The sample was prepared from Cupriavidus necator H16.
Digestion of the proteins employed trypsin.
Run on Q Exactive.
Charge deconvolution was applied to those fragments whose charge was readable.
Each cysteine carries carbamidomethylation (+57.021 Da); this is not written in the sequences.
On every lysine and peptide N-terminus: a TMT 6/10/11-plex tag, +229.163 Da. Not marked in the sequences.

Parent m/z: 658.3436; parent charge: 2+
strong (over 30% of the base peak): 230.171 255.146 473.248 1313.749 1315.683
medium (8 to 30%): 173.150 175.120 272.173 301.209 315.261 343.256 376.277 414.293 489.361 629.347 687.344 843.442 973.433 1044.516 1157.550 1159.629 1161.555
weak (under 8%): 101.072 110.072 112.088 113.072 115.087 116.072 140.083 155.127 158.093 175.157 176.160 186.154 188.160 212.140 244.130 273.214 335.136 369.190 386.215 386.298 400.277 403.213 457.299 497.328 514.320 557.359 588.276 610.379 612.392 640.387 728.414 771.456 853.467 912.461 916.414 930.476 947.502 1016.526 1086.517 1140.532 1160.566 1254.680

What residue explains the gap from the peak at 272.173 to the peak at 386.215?
With a residue mass of 114.043, asparagine (N) matches the gap of 114.042.

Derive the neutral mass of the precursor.
The m/z less the proton mass (1.00728), all multiplied by 2, is 1314.673 Da.

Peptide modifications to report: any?
None.

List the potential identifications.
LGGGDVDSNPR
Confidence in the match: firm
Not ruled out: none in contention

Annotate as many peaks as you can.
immonium R-NH3	112.088
y1-NH3	158.093
y1	175.120
cleaved tag	230.171
y2-NH3	255.146
y2	272.173
a1	315.261
b1	343.256
y3-NH3	369.190
y3	386.215
b2	400.277
b3	457.299
y4	473.248
b4	514.320
y5	588.276
b5	629.347
y6	687.344
b6	728.414
b7	843.442
b8-H2O	912.461
y9	916.414
b8	930.476
y10	973.433
a9	1016.526
b9	1044.516
precursor	1315.683

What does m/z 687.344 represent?
At m/z 687.344 the ion is y6, which denotes the last 6 residues (VDSNPR), charge 1+.

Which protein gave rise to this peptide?
Probable transcriptional regulatory protein H16_A0916 (H16_A0916, Q0KD59), residues 38 to 48.

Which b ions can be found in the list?
b1, b2, b3, b4, b5, b6, b7, b8 and b9.

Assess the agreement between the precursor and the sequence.
The theoretical value, m/z 658.3438, yields a relative error of -0.3 ppm.